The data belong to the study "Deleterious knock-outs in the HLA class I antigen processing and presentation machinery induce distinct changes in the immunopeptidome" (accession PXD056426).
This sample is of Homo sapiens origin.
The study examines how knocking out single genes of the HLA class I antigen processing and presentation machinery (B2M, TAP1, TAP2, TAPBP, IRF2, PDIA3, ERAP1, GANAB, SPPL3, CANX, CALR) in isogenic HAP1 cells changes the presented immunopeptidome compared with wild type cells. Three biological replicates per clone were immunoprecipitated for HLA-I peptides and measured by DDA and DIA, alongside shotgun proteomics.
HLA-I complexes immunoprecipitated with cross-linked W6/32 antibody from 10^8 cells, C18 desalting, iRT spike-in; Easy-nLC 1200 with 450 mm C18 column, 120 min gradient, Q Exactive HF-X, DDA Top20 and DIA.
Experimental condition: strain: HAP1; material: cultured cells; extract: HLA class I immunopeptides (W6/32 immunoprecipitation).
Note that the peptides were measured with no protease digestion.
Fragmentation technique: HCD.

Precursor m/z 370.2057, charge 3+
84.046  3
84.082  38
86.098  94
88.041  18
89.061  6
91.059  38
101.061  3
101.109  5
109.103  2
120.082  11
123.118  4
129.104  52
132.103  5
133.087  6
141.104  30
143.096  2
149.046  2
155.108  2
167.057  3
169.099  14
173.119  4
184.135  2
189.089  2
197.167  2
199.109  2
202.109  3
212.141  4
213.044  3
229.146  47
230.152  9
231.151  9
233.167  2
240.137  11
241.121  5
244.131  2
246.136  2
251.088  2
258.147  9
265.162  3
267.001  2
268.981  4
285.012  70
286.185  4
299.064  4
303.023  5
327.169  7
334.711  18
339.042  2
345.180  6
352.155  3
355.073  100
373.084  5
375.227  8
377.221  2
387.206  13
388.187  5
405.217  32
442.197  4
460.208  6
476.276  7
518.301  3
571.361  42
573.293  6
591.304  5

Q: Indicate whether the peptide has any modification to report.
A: No reportable modification.

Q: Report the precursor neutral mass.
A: Subtract 1.00728 from the m/z and multiply the result by 3: 1107.595 Da.

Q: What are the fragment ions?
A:
86.098  imm. L/I
84.082  imm. K-NH3
405.217  b3
88.041  imm. D
387.206  b3-H2O
120.082  imm. F
240.137  b2-H2O
230.152  a2
258.147  b2
375.227  y3
476.276  y4
327.169  internal DTK-H2O
460.208  internal DTKD
573.293  y5-H2O
345.180  internal DTK
101.109  a1
591.304  y5
388.187  b3-NH3
132.103  y1
241.121  b2-NH3
84.046  imm. E-H2O
518.301  b4
377.221  a3

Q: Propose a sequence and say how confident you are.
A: KEFLDTKDL
Conf.: confident

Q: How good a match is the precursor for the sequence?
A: Error in ppm: +12.7 (calculated m/z 370.2010).

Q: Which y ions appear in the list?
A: y1, y3, y4 and y5.

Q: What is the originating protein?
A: Inactive phospholipase C-like protein 2 (PLCL2, Q9UPR0), residues 355 to 363.

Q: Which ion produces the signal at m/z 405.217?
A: That peak, m/z 405.217, is b3: the first 3 residues (KEF), charge 1+.